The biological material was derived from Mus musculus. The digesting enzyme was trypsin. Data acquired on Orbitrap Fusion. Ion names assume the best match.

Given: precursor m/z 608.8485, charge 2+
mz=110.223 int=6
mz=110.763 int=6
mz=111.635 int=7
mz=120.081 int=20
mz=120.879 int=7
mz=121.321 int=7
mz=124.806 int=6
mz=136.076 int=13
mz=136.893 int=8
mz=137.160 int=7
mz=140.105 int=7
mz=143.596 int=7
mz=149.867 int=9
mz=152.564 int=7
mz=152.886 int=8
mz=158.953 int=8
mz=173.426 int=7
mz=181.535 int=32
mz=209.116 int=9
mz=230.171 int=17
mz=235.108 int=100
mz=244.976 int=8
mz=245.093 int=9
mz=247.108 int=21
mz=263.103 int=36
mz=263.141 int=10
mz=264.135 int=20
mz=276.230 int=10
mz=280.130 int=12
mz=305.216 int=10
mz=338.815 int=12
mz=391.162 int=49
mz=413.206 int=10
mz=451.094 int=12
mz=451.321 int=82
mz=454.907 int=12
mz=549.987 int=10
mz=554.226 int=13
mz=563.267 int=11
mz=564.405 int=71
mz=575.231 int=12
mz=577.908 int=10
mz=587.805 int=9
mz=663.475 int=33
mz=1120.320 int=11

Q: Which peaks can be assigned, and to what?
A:
immonium F	120.081
immonium Y	136.076
a2	235.108
b2-H2O	245.093
b2	263.103
internal-YV	263.141
intact tag	305.216
b3	391.162
y1	451.321
b4	554.226
y2	564.405
y3	663.475

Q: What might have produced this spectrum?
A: DFQYVLK[TMTpro] (0.95)

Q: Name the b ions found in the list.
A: b2, b3 and b4.